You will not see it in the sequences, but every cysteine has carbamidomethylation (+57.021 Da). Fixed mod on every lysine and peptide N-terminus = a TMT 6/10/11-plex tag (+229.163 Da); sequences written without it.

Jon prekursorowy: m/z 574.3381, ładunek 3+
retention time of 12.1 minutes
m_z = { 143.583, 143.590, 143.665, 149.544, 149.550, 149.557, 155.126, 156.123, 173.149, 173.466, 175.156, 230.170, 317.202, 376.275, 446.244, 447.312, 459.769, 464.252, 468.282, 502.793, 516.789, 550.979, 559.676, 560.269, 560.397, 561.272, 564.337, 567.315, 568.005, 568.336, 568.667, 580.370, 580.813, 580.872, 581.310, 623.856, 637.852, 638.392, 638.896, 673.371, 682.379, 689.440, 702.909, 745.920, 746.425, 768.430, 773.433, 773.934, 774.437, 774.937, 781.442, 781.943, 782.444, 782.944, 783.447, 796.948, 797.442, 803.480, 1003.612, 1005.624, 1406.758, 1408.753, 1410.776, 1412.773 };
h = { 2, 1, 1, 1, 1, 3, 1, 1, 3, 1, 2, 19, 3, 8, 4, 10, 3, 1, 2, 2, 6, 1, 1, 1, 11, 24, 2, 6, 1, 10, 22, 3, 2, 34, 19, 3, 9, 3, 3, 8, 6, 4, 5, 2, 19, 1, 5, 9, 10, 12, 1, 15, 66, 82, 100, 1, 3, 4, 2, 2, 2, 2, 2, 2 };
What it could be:
1) SEDKNELAK (0.99)
Chemical formula: C66[13C]12H132N15[15N]3O24
Calculated mass: 1719.9975 Da
Precursor mass error: -2.9 ppm
Share of listed intensity explained: 35%
Cleavages seen: 8 of 8
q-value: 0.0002
Measured neutral mass: 1719.992 Da
Order not shown by the fragments: none
Peak labels:
intact tag 230.170
b1 317.202
y1 376.275
b2 446.244
y2 447.312
b4++ 459.769
b5++ 516.789
y3 560.397
b3 561.272
parent-H2O+++ 568.336
parent-NH3+++ 568.667
y6++ 580.872
b6++ 581.310
b7++ 637.852
y7++ 638.392
y7++ isotope 638.896
b8++ 673.371
y4 689.440
y8++ 702.909
y5 803.480

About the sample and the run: The origin of the sample is Thermochaetoides thermophila. Recorded for this sample: strain: CGMCC 3.17990; material: mycelium; medium: CCM medium; time: 3 days growth; temperature: 30, 50 and 55 °C mixed in one TMT set; fraction: 10. Proteins were proteolysed with trypsin. MS/MS on Q Exactive Plus, fragmentation by HCD.